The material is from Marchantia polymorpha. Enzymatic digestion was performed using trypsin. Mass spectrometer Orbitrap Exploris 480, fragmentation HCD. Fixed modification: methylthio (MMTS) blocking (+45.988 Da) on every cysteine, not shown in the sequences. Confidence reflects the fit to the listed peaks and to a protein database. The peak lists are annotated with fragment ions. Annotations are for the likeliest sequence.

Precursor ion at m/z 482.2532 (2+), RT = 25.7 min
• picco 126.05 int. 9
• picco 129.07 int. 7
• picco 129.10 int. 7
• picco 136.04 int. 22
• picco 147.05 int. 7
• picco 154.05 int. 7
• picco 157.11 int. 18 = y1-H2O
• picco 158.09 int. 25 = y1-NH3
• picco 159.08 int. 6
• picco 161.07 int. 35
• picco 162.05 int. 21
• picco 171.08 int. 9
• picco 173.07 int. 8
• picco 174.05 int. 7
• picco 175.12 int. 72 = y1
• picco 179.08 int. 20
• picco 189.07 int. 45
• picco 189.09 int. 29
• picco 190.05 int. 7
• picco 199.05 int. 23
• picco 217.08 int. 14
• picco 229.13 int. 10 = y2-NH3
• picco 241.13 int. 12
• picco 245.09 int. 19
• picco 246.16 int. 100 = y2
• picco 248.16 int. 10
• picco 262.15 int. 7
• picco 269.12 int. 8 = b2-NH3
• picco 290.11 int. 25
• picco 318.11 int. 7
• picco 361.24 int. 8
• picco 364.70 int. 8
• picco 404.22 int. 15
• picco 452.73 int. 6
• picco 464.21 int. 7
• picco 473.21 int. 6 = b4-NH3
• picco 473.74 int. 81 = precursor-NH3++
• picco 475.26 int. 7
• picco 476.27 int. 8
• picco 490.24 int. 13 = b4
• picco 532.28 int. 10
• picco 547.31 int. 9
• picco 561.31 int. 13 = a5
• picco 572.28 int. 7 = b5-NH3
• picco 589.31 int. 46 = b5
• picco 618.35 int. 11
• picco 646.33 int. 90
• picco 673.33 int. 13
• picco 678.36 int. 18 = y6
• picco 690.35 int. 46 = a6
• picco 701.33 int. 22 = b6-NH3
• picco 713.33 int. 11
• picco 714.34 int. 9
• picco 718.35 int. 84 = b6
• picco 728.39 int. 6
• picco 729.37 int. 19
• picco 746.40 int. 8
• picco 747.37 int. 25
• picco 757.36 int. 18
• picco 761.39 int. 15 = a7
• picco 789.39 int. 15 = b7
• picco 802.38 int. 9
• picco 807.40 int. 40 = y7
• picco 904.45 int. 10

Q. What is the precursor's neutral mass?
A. Mass (neutral) 962.492 Da, computed as (m/z − 1.00728) × 2.

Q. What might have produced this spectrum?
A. REGFVEAR
Assignment confidence: very strong
Next best: nothing close